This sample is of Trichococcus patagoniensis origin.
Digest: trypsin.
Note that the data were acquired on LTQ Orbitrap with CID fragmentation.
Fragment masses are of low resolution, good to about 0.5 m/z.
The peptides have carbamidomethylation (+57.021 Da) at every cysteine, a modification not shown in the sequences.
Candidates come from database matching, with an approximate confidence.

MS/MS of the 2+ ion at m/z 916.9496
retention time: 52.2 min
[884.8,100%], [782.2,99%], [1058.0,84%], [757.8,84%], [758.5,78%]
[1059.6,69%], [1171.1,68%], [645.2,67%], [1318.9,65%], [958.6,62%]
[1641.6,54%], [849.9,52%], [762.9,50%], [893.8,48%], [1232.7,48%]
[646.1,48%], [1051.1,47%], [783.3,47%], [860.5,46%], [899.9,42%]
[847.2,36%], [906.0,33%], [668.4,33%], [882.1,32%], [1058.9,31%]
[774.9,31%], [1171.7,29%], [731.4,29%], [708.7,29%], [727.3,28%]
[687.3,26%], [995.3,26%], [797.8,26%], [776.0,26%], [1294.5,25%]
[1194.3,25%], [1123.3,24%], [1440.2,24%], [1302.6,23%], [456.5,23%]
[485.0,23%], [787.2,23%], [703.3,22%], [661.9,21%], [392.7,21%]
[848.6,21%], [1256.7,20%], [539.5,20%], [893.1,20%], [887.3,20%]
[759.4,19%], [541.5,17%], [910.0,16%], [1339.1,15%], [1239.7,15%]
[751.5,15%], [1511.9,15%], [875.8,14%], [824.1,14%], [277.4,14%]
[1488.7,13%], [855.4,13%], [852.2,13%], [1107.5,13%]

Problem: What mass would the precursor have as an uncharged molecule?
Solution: First m/z − 1.00728, then × 2: 1831.885 Da.

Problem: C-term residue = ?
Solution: Residue: arginine (R).

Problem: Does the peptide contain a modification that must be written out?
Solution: Yes, it bears oxidation on M14.

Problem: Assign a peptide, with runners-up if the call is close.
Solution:
1) FGNPVFLFENQFAM(ox)R: 99%

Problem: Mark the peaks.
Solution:
y7^2: 456.5
b6-NH3: 645.2
y5: 668.4
y12^2: 757.8
y6: 782.2
y6 isotope: 783.3
y9: 1171.7
y10: 1318.9

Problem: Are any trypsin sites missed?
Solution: Count: 0.

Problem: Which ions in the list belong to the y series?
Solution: y5, y6, y7, y9, y10 and y12.

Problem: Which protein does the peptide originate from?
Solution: Peptide chain release factor 3 (prfC, A0A2T5IQZ9), residues 496 to 510.